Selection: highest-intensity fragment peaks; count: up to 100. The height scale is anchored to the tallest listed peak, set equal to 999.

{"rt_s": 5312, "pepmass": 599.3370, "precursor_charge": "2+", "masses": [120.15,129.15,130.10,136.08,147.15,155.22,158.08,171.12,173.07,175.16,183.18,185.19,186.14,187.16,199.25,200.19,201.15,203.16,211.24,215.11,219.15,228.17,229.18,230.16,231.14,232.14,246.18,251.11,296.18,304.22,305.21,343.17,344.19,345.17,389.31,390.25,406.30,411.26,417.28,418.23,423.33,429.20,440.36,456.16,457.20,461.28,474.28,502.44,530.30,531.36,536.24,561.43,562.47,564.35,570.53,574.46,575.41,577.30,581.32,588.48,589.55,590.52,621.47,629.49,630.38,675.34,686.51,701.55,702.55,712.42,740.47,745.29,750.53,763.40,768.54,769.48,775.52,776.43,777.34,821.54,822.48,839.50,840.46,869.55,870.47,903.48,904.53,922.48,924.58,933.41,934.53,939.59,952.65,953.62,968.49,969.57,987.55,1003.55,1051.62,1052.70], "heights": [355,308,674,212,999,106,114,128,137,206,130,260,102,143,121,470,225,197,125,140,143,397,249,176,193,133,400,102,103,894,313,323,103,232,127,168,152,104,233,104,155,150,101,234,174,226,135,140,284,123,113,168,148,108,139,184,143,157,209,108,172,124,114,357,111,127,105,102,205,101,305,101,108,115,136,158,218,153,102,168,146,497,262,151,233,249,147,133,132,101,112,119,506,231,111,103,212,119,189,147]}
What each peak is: y1 +Q (147.15); y2 +V (246.18); y5 +YVL (621.47); y7 +PG (775.52); y8 +F (922.48); b3 +KFF (423.33); b5 +PG (577.30); b6 +Y (740.47); b7 +V (839.50); b8 +L (952.65); b9 +V (1051.62); y1-H2O (129.15); y1-NH3 (130.10); y2-H2O (228.17); y4-H2O (440.36); b3-NH3 (406.30); b7-H2O (821.54); b8-H2O (934.53); immonium F (120.15); immonium Y (136.08); b7 M+1 (840.46); b8 M+1 (953.62); b9 M+1 (1052.70)
Candidate peptides:
1. KFFPGYVLVQ - very strong
PTMs: none
Formula: C61H88N12O13
Error: +0.1 ppm
Intensity explained: 34%
Bonds covered: 7 of 9
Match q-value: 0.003
Neutral mass: 1196.659 Da
Residues the ladder does not order: K1-F2, P4-G5

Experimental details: The proteins had been digested by trypsin. How were the spectra acquired? On Orbitrap Fusion, using HCD. Fragment tolerance: 0.5 m/z.